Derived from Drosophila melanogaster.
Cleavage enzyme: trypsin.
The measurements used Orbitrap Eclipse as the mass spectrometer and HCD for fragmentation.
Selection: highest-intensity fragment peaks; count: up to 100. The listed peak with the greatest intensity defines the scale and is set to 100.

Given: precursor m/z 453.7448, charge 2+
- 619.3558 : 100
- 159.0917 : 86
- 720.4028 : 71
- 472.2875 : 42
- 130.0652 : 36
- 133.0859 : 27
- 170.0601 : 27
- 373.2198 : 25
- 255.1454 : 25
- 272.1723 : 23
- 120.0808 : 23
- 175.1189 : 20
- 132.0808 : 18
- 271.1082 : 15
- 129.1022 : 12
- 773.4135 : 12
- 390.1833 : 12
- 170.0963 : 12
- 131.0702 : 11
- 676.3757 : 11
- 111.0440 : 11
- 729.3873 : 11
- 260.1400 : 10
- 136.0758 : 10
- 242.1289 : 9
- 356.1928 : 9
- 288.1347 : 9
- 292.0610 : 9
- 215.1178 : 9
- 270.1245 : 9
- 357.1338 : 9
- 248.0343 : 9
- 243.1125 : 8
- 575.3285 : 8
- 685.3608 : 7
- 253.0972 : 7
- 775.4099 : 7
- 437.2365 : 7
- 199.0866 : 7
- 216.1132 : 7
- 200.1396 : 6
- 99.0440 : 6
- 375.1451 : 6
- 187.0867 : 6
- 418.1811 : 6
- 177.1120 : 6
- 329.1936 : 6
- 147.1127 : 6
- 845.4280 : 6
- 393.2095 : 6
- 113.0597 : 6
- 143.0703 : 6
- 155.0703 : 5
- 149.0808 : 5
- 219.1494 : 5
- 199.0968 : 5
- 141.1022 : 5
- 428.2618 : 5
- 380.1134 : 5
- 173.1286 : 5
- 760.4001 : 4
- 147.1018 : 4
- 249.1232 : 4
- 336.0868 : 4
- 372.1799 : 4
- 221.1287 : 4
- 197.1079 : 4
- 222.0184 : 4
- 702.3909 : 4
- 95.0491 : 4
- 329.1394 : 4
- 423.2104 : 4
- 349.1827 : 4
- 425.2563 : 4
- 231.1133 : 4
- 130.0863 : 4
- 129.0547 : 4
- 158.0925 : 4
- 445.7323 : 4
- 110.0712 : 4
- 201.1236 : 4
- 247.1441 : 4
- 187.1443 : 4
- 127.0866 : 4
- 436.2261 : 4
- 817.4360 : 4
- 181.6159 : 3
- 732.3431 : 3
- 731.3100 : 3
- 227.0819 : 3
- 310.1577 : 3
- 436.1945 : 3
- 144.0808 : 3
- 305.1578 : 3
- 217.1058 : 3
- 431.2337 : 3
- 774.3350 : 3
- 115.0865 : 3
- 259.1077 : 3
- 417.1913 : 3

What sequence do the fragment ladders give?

The precursor m/z of 453.7448 at charge 2+ translates to a neutral mass of 905.475 Da.

Reading the y ions from the C-terminus, with water plus a proton (19.018) as the start:
y1 175.1189: +156.1011 = R
y2 272.1723: +97.0534 = P
y3 373.2198: +101.0475 = T
y4 472.2875: +99.0677 = V
y5 619.3558: +147.0683 = F
y6 720.4028: +101.0470 = T
Subtracting the last y ion from MH+: 186.08 = W

The match is WTFVTPR (calculated mass 905.476 Da).

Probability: 0.99
Annotated peaks: 120.08 -> F immonium | 158.09 -> y1-17 | 159.09 -> W immonium | 173.13 -> internal VT-28 | 175.12 -> y1 | 201.12 -> internal VT | 219.15 -> internal FV-28 | 221.13 -> internal TF-28 | 231.11 -> internal TF-18 | 247.14 -> internal FV | 249.12 -> internal TF | 255.15 -> y2-17 | 260.14 -> a2 | 270.12 -> b2-18 | 272.17 -> y2 | 288.13 -> b2 | 356.19 -> y3-17 | 373.22 -> y3 | 417.19 -> b3-18 | 472.29 -> y4 | 619.36 -> y5 | 702.39 -> y6-18 | 720.40 -> y6